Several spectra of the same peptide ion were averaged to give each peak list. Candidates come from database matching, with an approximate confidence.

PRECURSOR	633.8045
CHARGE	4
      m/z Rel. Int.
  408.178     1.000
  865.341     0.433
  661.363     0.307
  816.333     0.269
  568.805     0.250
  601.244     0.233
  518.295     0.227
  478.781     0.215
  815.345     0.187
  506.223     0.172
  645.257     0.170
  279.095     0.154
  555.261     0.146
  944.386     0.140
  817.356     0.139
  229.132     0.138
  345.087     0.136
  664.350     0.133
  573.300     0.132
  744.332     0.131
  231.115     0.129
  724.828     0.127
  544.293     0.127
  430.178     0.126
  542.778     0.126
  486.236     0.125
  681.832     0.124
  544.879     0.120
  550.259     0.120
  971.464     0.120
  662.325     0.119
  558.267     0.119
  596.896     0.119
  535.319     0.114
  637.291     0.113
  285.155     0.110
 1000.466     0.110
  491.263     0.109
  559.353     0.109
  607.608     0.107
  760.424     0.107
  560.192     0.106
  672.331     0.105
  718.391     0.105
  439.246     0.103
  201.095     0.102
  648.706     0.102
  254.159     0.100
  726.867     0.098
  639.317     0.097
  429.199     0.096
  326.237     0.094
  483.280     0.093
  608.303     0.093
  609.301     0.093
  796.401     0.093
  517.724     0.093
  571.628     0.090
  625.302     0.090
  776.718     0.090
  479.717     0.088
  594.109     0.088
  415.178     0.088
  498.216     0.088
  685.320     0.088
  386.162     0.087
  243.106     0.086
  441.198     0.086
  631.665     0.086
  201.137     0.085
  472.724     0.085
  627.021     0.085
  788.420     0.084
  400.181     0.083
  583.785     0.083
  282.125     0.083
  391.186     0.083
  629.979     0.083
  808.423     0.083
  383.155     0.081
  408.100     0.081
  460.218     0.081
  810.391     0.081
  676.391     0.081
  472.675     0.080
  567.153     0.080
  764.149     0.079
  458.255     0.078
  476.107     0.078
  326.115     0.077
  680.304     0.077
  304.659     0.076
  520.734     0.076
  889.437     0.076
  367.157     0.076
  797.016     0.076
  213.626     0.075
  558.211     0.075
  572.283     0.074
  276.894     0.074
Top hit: VETEIDGLNIYDILEPC[+57.0215]YHAPA - 90%
PTMs: carbamidomethylation on C17
Formula: C113H170N26O38S
Calculated mass: 2531.1890 Da
Explained intensity: 17%
Order taken from the database: V1-I5, D6-G7, L8-N9, Y11-L14, P16-C17, Y18-A22
Peak labels: y7++ 408.18, b4-H2O 441.20, a5 544.29, y5 558.27, b5 572.28, y12++ 724.83, b7 744.33, y7 815.35, y8 944.39, b9 971.46

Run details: The sample analysed here came from Zea mays. Method used for fragmentation: CID.